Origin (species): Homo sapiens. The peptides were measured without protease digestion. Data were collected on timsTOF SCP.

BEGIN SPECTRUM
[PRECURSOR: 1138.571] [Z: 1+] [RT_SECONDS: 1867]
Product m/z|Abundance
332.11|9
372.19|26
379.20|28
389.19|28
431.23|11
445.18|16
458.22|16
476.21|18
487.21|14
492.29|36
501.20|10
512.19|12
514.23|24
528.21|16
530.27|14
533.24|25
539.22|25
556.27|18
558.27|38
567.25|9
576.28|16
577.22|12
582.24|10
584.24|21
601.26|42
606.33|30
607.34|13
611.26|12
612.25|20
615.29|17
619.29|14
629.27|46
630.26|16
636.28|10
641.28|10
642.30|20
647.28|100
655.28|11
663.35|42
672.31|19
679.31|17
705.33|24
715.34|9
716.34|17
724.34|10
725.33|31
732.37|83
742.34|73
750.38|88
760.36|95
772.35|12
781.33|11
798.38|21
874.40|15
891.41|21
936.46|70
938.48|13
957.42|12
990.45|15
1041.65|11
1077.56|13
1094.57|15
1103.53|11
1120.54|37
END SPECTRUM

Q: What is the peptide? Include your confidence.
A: {"TTWSGNIMTK": "high"}

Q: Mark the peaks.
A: SGNI internal = 372.19; y3 = 379.20; b3 = 389.19; WSGN internal = 445.18; b4 = 476.21; y4 = 492.29; b5 = 533.24; y5 = 606.33; y5 isotope = 607.34; a6 = 619.29; b6-18 = 629.27; b6-17 = 630.26; b6 = 647.28; y6 = 663.35; y7-18 = 732.37; b7-18 = 742.34; y7 = 750.38; b7 = 760.36; b8-17 = 874.40; b8 = 891.41; y8 = 936.46; parent-18 = 1120.54

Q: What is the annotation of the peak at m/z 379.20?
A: Ion y3 is the peak at m/z 379.20: the last 3 residues (MTK), charge 1+.

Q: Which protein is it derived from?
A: Endogenous retrovirus group 3 member 1 Env polyprotein (ERV3-1, Q14264), residues 34 to 43.

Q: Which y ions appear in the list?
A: y3, y4, y5, y6, y7 and y8.